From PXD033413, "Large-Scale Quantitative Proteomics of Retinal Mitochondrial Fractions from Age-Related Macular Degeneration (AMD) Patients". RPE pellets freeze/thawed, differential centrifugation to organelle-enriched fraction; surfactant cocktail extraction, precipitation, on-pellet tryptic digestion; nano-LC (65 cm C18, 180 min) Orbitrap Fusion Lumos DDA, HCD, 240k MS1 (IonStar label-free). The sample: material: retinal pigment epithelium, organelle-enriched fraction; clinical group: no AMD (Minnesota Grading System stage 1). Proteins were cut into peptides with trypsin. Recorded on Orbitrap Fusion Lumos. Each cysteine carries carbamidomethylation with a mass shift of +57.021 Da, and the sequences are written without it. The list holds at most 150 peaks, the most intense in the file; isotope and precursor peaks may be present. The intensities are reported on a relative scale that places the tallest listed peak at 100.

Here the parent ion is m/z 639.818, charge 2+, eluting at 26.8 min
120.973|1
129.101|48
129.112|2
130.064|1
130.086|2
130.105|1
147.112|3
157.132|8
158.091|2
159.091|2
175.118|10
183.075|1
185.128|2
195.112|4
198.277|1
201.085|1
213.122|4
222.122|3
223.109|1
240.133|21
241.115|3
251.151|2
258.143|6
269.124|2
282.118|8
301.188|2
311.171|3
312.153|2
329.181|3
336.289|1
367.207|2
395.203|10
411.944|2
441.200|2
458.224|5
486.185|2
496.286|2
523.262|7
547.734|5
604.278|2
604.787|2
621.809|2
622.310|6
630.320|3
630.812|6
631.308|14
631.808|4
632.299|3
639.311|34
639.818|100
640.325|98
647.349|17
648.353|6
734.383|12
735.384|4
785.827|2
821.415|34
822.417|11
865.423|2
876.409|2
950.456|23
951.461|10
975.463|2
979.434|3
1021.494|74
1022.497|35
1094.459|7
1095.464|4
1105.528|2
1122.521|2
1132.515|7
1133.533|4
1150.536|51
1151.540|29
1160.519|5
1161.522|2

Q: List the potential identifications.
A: KEAESSPFVER
Match confidence: 99%

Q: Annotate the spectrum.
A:
  639.818 p 2+
  640.325 p 2+ M+1
  1021.494 y9
  1150.536 y10
  1022.497 y9 M+1
  821.415 y7
  1151.540 y10 M+1
  950.456 y8
  240.133 b2-H2O
  647.349 y5
  631.308 p-NH3 2+
  734.383 y6
  822.417 y7 M+1
  951.461 y8 M+1
  175.118 y1
  258.143 b2
  630.812 p-H2O 2+
  648.353 y5 M+1
  458.224 b4
  631.808 p-NH3 2+ M+1
  735.384 y6 M+1
  241.115 b2-NH3
  329.181 b3
  630.320 y5-NH3
  311.171 b3-H2O
  129.112 R immonium
  441.200 b4-NH3
  312.153 b3-NH3
  876.409 b8
  301.188 a3
  158.091 y1-NH3
  201.085 internal EA
  183.075 internal EA-H2O

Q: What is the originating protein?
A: Endoplasmin (HSP90B1, P14625), residues 547 to 557.

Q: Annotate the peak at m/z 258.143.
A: The ion b2 gives the peak at m/z 258.143; it corresponds to the first 2 residues (KE), charge 1+.